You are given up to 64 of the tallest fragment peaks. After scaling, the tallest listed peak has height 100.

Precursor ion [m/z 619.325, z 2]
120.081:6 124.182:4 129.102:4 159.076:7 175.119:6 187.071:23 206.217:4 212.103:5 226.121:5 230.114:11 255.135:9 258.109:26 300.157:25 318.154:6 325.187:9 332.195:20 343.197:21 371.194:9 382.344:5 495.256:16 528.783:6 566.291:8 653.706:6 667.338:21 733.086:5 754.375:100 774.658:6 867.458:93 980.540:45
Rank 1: AN[Deamidated]ALLSTAYGQK (98%)
Modified residues: deamidation on N2 | Protein: Lipid storage droplets surface-binding protein 2 isoform X1 (LOC113493424, A0A7E5VFY4) | Location: 141-152 | Species: Trichoplusia ni | Order not shown by the fragments: A1-N2, G10-K12
Assignments:
129.102 → y1-H2O
159.076 → a2
187.071 → b2
230.114 → a3
258.109 → b3
300.157 → int N[Deamidated]AL
332.195 → y3
343.197 → a4
371.194 → b4
495.256 → y4
566.291 → y5
667.338 → y6
754.375 → y7
867.458 → y8
980.540 → y9

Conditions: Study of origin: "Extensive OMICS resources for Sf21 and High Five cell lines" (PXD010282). Species listed for the study: Spodoptera frugiperda and Trichoplusia ni. Recorded for this sample: strain: High Five; material: cells; extract: tryptic peptides, high pH reversed-phase prefractionated; method: MaxQuant Andromeda peak list, HCD FTMS. Digestion: trypsin. Processing: isotope clusters collapsed and converted to charge 1; other peaks left as measured.